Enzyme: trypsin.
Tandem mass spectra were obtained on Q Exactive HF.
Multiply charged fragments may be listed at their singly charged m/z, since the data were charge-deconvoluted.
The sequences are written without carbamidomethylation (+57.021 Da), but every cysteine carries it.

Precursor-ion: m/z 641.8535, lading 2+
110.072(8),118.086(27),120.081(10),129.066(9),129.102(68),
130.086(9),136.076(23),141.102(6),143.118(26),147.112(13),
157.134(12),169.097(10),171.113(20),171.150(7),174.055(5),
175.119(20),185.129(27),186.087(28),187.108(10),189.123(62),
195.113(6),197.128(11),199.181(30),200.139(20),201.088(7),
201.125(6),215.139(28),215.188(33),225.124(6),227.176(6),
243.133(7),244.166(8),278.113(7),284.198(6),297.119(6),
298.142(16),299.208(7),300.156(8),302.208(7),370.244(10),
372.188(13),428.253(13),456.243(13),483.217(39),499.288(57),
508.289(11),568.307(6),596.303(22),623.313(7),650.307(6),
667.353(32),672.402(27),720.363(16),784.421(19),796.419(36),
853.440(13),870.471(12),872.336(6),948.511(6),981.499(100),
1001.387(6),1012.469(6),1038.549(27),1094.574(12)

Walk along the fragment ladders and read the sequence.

Precursor m/z 641.8535 at 2+ works out to 1281.692 Da neutral mass.

y fragments, read from the C-terminus, starting with one water and one proton (19.018):
y1 118.086: +99.068 = V
y2 189.123: +71.037 = A
y3 302.208: +113.085 = L/I
y(n) 784.421: +482.213 = a gap that this step does not resolve
The gap from the last y ion to the whole peptide (MH+) is 498.28, which corresponds to a gap that this step does not resolve

b series, read from the N-terminus, beginning at a proton (1.007):
b2 200.139: +199.132 = possibly A + K
b3 299.208: +99.069 = V
b4 370.244: +71.036 = A
b5 499.288: +129.044 = E
b(n) 796.419: +297.131 = a gap that this step does not resolve
b(n) 853.440: +57.021 = G
b(n) 981.499: +128.059 = Q
b(n) 1094.574: +113.075 = L/I
Delta (MH+ - H2O - last b): 170.12 = possibly A + V, or G + L/I

Together the steps give <gap 199.132>VAE<gap 297.131>GQLAV, with each open stretch written as its mass. Read L as L or I.

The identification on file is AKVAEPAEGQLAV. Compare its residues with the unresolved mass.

199.132 Da is AK, whose residues add up to 199.132.
297.131 Da is PAE, whose residues add up to 297.132.
Total: 1281.693 Da calculated, 1281.692 Da from the precursor.

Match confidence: 99%
Assigned peaks: y1 (118.09), y2 (189.12), y3 (302.21), y8 (784.42), b2 (200.14), b3 (299.21), b4 (370.24), b5 (499.29), b8 (796.42), b9 (853.44), b10 (981.50), b11 (1094.57), y2-H2O (171.11), y3-H2O (284.20), int AEP (298.14), int VAE (300.16), int KVAE (428.25), int PAEGQ (483.22), int PAEGQL (596.30)